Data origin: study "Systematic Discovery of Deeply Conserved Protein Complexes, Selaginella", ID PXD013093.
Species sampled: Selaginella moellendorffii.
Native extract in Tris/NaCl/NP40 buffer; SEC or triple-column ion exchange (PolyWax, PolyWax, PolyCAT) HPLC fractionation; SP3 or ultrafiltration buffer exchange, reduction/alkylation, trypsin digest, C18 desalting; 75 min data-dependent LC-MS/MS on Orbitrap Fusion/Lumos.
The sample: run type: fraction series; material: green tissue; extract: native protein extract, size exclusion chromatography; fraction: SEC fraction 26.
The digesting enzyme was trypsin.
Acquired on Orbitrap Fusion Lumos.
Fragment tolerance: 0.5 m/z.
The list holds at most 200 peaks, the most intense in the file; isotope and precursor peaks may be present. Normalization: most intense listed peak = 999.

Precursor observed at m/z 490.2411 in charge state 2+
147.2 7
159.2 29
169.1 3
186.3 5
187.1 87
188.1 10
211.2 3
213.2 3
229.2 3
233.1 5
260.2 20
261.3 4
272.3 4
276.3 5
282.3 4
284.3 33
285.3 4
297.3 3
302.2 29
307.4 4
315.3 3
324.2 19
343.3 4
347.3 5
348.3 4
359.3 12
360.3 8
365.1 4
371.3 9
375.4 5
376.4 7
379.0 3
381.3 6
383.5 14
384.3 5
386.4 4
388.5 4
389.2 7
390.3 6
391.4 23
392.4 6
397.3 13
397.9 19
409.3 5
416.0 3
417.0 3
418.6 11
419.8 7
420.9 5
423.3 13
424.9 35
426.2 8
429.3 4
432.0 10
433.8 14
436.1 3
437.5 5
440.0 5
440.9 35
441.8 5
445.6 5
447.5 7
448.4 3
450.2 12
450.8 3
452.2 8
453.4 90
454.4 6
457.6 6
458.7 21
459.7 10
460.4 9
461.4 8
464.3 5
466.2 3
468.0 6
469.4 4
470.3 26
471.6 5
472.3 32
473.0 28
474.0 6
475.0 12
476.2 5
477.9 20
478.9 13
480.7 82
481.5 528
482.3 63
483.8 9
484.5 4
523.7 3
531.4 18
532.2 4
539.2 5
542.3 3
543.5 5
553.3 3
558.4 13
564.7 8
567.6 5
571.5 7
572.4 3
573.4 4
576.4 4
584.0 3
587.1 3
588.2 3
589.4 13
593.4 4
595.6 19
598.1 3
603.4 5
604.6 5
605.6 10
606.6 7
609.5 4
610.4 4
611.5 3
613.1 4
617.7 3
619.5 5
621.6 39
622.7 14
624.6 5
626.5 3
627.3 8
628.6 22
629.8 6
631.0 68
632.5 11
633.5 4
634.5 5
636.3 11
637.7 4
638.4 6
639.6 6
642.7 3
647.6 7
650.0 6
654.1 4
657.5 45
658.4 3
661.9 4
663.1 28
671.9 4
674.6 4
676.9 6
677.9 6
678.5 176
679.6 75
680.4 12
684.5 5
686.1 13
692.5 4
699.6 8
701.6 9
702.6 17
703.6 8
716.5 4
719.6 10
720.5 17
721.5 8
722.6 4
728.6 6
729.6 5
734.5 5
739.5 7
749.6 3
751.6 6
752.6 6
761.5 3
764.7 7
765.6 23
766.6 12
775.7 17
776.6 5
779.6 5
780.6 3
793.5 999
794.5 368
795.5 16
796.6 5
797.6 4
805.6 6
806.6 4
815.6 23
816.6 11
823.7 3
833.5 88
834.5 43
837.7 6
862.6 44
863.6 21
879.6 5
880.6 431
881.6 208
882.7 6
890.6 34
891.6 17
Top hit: VSDGETMIK
Chance of being right: 99%
Other possibilities: none
Formula: C40H70N10O16S; Precursor mass error: -1.6 ppm; Share of listed intensity explained: 66%; Bonds covered: 6 of 8; Neutral mass: 978.468 Da; Residues whose order the peaks leave open: E5-T6, M7-I8
Assignments: 391.4 y3 +MIK, 621.6 y5 +ET, 678.5 y6 +G, 793.5 y7 +D, 880.6 y8 +S, 440.9 y8^2, 187.1 b2 +VS, 302.2 b3 +D, 833.5 b8, 862.6 y8-18, 284.3 b3-18, 470.3 b5-18, 815.6 b8-18, 159.2 a2, 481.5 p-18^2, 392.4 y3 isotope, 622.7 y5 isotope, 679.6 y6 isotope, 794.5 y7 isotope, 816.6 b8-18 isotope, 834.5 b8 isotope, 881.6 y8 isotope